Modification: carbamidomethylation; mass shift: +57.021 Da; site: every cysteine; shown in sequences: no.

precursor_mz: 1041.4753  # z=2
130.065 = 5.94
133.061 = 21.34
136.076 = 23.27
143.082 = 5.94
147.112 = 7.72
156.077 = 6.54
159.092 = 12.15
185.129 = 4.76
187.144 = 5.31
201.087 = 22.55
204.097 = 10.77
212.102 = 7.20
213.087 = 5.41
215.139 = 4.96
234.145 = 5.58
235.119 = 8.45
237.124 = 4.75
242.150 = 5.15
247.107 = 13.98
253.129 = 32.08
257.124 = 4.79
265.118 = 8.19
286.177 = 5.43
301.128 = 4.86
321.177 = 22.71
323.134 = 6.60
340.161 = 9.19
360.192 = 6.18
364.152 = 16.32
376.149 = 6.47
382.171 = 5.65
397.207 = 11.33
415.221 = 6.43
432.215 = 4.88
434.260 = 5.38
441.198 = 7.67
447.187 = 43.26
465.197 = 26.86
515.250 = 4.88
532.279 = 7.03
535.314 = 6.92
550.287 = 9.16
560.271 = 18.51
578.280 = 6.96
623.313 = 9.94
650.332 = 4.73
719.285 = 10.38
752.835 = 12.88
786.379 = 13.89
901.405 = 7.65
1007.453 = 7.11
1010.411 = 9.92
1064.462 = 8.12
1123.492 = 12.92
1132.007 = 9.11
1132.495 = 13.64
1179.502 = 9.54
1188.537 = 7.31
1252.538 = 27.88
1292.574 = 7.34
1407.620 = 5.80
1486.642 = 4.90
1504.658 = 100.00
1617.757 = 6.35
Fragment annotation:
136.076 → immonium Y
156.077 → y_1
185.129 → int AL
187.144 → int TL-CO
201.087 → b_2
213.087 → int PD
215.139 → int TL
235.119 → y_2-H2O
237.124 → int YT-CO
242.150 → int GAL
247.107 → int YT-H2O
253.129 → y_2
265.118 → int YT
364.152 → b_3
382.171 → y_3
441.198 → int PDLD
447.187 → b_4-H2O
465.197 → b_4
550.287 → a_5
560.271 → b_5-H2O
578.280 → b_5
623.313 → y_6
719.285 → int PDLDYD
752.835 → y_13^2
786.379 → y_7
901.405 → y_8
1064.462 → y_9
1179.502 → y_10
1292.574 → y_11
1486.642 → y_13-H2O
1504.658 → y_13
Rank 1: AEYTLPDLDYDYGALEPH
ID confidence: 0.99
Monoisotopic mass: 2080.9266 Da
Error: +4.6 ppm
Intensity explained: 61%
Backbone bonds with an ion: 13 of 17
Neutral mass: 2080.936 Da

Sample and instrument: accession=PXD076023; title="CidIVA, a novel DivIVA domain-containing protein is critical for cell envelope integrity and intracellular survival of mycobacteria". Conditions of this sample: organism: Mycobacterium smegmatis; material: cell lysate immunoprecipitate; treatment: anti-FLAG pull-down; time: 12 h growth. The protease used was trypsin. The peptide ions were fragmented by HCD; the mass spectrometer was orbitrap.